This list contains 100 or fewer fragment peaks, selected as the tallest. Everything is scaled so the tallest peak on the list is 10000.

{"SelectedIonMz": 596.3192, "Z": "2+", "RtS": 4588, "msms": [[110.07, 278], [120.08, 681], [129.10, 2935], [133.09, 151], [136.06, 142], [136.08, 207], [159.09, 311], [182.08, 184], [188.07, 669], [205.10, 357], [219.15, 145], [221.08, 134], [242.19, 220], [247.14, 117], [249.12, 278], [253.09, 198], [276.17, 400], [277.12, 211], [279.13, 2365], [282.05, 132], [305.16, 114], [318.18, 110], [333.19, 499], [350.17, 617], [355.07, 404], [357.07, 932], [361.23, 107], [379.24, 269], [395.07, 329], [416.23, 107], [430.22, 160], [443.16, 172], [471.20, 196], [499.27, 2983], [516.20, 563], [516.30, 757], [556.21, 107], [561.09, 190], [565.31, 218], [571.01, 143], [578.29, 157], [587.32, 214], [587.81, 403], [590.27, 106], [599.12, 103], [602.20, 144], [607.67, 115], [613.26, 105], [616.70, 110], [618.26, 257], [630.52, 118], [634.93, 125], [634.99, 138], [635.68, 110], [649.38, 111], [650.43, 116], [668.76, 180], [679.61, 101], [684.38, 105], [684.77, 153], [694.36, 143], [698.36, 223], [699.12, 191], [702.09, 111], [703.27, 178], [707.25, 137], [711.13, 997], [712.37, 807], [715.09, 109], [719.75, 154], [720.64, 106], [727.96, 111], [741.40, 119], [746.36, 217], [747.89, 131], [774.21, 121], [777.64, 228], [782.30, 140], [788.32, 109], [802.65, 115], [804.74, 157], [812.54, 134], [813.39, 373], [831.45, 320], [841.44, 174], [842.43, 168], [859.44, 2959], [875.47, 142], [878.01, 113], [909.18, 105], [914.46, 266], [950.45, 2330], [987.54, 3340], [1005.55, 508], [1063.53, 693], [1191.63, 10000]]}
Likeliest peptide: KLHDAFFKW - confident
Calculated monoisotopic mass: 1190.6237 Da | Precursor mass error: +0.2 ppm | Explained intensity: 53% | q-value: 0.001 | Taxon: Homo sapiens | Precursor neutral mass: 1190.624 Da | Residues whose order the peaks leave open: none
Explained peaks: 110.07 [imm. H] | 120.08 [imm. F] | 159.09 [imm. W] | 205.10 [y1] | 242.19 [b2] | 333.19 [y2] | 361.23 [b3-H2O] | 379.24 [b3] | 430.22 [b7²⁺] | 471.20 [HDAF internal] | 565.31 [b5] | 587.32 [parent-H2O²⁺] | 587.81 [parent-NH3²⁺] | 684.38 [a6] | 694.36 [b6-H2O] | 698.36 [y5] | 712.37 [b6] | 813.39 [y6] | 831.45 [a7] | 841.44 [b7-H2O] | 859.44 [b7] | 950.45 [y7] | 987.54 [b8] | 1063.53 [y8] | 1191.63 [parent]

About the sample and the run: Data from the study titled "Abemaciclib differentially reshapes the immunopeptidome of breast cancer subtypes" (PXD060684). Source organism: Homo sapiens. Conditions of this sample: strain: CAMA-1; material: cell line; health: breast adenocarcinoma (HR+); treatment: abemaciclib. Was there a digestion step? No, the peptides were measured without protease treatment. The data come from LTQ FT.